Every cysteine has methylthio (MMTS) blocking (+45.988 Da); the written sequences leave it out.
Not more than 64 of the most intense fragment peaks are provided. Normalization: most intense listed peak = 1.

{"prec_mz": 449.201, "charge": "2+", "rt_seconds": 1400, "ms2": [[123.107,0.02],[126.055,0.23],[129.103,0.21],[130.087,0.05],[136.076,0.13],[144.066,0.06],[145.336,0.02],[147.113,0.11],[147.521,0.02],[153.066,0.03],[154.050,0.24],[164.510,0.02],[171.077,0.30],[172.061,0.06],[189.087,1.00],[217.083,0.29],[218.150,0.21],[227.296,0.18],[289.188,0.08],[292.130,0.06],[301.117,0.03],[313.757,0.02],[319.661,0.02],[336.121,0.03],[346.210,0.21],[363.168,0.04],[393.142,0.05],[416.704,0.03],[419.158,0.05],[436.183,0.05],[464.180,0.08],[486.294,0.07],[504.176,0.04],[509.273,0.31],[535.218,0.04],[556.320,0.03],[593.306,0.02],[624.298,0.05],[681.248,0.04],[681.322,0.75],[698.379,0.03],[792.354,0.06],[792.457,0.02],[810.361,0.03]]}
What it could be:
- SEGDYGAAK - almost certain
Mods: none; Theoretical neutral mass: 896.3876 Da; Intensity explained: 68%; Cleavages seen: 8 of 8; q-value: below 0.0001; Residues whose order the peaks leave open: none
Interpreted peaks: y1 +K at 147.113, y2 +A at 218.150, y3 +A at 289.188, y4 +G at 346.210, y5 +Y at 509.273, y6 +D at 624.298, y7 +G at 681.322, y8 +E at 810.361, b2 +SE at 217.083, y1-H2O at 129.103, y1-NH3 at 130.087, y8-H2O at 792.354, a2 at 189.087, YGA internal at 292.130, GDY internal at 336.121, YGAA internal at 363.168, GDYG internal at 393.142, imm(Y) at 136.076

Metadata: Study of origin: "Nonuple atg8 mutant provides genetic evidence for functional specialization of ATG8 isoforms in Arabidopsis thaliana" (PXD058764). Taxonomy: Arabidopsis thaliana. Peptides were generated by digestion with trypsin. Acquisition: HCD on Orbitrap Exploris 480.